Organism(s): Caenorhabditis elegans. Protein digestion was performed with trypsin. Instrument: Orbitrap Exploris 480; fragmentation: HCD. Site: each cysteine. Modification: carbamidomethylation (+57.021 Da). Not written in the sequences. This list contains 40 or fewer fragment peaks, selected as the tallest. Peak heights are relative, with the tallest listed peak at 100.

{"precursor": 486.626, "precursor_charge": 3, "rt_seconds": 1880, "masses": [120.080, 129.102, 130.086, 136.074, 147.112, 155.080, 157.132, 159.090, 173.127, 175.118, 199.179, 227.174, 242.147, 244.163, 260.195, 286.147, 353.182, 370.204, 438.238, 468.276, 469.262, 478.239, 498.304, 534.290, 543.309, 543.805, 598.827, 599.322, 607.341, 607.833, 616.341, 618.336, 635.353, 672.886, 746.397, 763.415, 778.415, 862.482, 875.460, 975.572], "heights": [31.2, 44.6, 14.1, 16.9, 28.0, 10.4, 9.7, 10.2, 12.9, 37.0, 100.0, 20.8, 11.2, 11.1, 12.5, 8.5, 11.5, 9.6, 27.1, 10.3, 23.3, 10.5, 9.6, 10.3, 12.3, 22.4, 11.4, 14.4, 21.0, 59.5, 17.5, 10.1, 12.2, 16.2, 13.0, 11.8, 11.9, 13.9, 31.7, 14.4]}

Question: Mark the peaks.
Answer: y1+ +K 147.11; y2+ +L 260.20; y4+ +TH 498.30; y5+ +H 635.35; y6+ +Q 763.42; y7+ +V 862.48; y8+ +L 975.57; y10++ +QQ 616.34; y11++ +L 672.89; b2+ +LL 227.17; y1-H2O+ 129.10; y1-NH3+ 130.09; y5-NH3+ 618.34; y6-NH3+ 746.40; y9-H2O++ 543.31; y9-NH3++ 543.81; y10-H2O++ 607.34; y10-NH3++ 607.83; a2+ 199.18; int(LQ) 242.15; int(LQQ) 370.20

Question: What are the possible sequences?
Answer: LLQQLVQHTHLK (high, 99%)

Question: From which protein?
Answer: Replication factor C subunit 1 (rfc-1, Q18841), residues 657 to 668.